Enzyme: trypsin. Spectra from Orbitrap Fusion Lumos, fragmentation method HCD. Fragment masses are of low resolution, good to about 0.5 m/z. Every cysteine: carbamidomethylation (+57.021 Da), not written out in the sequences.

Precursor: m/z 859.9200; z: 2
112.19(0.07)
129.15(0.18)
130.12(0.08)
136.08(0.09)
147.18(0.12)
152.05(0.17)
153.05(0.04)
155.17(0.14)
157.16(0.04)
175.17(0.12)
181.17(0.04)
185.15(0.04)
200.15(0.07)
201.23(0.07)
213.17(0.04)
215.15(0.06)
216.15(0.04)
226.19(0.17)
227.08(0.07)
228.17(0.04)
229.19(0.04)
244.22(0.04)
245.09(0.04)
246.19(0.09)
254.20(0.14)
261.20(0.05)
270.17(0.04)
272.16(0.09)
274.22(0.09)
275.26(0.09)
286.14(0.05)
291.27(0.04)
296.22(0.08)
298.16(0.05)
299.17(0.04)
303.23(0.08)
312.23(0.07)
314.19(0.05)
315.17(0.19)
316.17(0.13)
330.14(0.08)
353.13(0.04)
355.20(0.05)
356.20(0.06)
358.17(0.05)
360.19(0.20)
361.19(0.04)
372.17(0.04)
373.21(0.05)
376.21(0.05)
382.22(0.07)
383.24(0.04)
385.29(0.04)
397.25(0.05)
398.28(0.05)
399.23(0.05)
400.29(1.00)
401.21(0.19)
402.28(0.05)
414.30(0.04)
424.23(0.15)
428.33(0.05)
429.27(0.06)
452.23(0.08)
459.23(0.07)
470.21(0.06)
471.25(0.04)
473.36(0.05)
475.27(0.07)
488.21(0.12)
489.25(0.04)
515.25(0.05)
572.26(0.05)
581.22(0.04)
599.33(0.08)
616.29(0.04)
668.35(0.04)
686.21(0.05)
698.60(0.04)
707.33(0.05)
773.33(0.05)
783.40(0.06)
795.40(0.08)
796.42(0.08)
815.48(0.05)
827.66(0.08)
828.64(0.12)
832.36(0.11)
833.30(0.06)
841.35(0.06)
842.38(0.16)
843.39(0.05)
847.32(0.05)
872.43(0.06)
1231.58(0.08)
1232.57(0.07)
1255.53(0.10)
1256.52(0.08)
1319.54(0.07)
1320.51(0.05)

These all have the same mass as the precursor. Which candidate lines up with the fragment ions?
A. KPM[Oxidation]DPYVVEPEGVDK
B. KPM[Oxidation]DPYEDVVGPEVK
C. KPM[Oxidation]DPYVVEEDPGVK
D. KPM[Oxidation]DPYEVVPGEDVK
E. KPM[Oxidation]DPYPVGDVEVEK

Choose C, KPM[Oxidation]DPYVVEEDPGVK.

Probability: 99%
Fragment annotation: 147.18 y1, 246.19 y2, 303.23 y3, 400.29 y4, 515.25 y5, 773.33 y7, 872.43 y8, 1231.58 y11, 616.29 y11++, 226.19 b2, 373.21 b3, 488.21 b4, 847.32 b7, 424.23 b7++, 1319.54 b11, 129.15 y1-H2O, 229.19 y2-NH3, 286.14 y3-NH3, 382.22 y4-H2O, 355.20 b3-H2O, 356.20 b3-NH3, 470.21 b4-H2O, 136.08 imm(Y), 401.21 y4 M+1, 489.25 b4 M+1, 1232.57 y11 M+1, 1320.51 b11 M+1